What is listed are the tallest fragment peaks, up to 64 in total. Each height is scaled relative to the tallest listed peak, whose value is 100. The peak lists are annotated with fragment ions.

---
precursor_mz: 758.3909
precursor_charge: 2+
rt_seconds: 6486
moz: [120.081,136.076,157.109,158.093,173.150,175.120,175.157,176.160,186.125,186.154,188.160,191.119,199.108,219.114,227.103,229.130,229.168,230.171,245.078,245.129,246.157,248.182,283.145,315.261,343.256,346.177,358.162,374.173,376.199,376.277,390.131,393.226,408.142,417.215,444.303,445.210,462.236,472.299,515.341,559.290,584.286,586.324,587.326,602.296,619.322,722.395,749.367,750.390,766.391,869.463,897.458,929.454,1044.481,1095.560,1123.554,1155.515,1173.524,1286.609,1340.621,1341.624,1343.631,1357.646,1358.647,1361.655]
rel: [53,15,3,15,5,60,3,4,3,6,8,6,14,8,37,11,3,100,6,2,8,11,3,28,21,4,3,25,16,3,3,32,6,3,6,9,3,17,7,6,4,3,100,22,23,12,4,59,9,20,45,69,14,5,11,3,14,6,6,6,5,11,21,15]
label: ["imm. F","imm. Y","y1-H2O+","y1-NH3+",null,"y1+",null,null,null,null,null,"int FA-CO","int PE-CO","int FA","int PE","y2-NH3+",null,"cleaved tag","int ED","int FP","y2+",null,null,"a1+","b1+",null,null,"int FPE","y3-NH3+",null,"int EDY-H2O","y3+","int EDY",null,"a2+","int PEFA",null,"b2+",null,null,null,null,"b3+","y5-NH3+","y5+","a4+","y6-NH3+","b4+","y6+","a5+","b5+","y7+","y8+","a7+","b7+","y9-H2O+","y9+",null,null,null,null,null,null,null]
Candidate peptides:
  [TMT6plex]-IEDYFPEFAR (secure)
Mods: a TMT 6/10/11-plex tag on the N-terminus | Chemical formula: C69[13C]4H103N14[15N]O20 | Precursor error: +4.2 ppm | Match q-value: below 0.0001 | From protein: Guanine nucleotide-binding protein G(s) subunit alpha isoforms XLas (Gnas, Q6R0H7) | Organism: Mus musculus | Precursor neutral mass: 1514.767 Da

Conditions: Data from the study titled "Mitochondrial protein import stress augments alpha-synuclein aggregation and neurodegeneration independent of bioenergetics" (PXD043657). The sample is from Mus musculus. Experimental condition: material: spinal cord, Triton X-100 insoluble fraction; extract: 0.5% Triton X-100 insoluble fraction. Proteolysis: trypsin. Spectra from Orbitrap Fusion Lumos.